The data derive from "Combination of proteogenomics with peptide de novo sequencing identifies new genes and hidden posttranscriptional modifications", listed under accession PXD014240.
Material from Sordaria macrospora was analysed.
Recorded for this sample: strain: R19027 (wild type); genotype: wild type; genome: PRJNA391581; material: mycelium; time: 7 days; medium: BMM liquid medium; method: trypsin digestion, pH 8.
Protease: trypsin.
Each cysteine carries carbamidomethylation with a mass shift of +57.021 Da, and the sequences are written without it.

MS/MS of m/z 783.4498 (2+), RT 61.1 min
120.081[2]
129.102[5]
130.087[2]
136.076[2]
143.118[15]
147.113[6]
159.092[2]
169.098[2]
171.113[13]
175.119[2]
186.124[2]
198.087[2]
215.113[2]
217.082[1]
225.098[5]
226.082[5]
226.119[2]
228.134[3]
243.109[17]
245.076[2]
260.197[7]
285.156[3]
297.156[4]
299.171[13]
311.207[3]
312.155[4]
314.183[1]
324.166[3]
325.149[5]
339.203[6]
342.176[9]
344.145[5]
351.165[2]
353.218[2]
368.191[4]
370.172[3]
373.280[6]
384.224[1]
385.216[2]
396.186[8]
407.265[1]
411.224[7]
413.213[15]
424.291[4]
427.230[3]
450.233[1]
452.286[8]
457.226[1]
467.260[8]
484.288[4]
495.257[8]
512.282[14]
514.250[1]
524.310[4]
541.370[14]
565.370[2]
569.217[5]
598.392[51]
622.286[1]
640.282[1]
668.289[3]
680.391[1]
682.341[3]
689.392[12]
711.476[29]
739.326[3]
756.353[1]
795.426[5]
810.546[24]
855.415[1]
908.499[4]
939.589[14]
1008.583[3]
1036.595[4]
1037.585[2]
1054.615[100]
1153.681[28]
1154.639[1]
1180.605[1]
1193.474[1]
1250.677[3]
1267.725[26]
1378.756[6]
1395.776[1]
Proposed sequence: AVQNVN(+0.98)EVIGPALIK
How sure: almost certain
Mods: deamidation on N6 | Chemical formula: C70H120N18O22 | Monoisotopic mass: 1564.8825 Da | Precursor mass error: +1.7 ppm | Matched intensity: 79% | Cleavages seen: 12 of 14 | Protein: Enolase (SMACR_00379, A0A8S8ZQ61) | Protein positions: 65-79 | Protein's organism: Sordaria macrospora | Neutral mass: 1564.885 Da | Order taken from the database: A1-V2, P11-A12
Fragment assignments:
m/z 129.10: y1-H2O+
m/z 130.09: y1-NH3+
m/z 143.12: a2+
m/z 147.11: y1+
m/z 169.10: internal PA
m/z 171.11: b2+
m/z 215.11: internal QN-CO
m/z 217.08: internal N(+0.98)E-CO
m/z 226.12: internal GPA
m/z 228.13: internal VQ
m/z 243.11: internal QN
m/z 245.08: internal N(+0.98)E
m/z 260.20: y2+
m/z 299.17: b3+
m/z 339.20: internal IGPA
m/z 342.18: internal VQN
m/z 344.15: internal VN(+0.98)E
m/z 373.28: y3+
m/z 385.22: a4+
m/z 396.19: b4-NH3+
m/z 413.21: b4+
m/z 457.23: internal N(+0.98)EVI
m/z 484.29: a5+
m/z 495.26: b5-NH3+
m/z 512.28: b5+
m/z 541.37: y5+
m/z 598.39: y6+
m/z 689.39: y13-H2O++
m/z 711.48: y7+
m/z 739.33: b7-NH3+
m/z 756.35: b7+
m/z 810.55: y8+
m/z 855.42: b8+
m/z 939.59: y9+
m/z 1036.60: y10-H2O+
m/z 1037.59: y10-NH3+
m/z 1054.62: y10+
m/z 1153.68: y11+
m/z 1267.73: y12+
m/z 1378.76: y13-NH3+
m/z 1395.78: y13+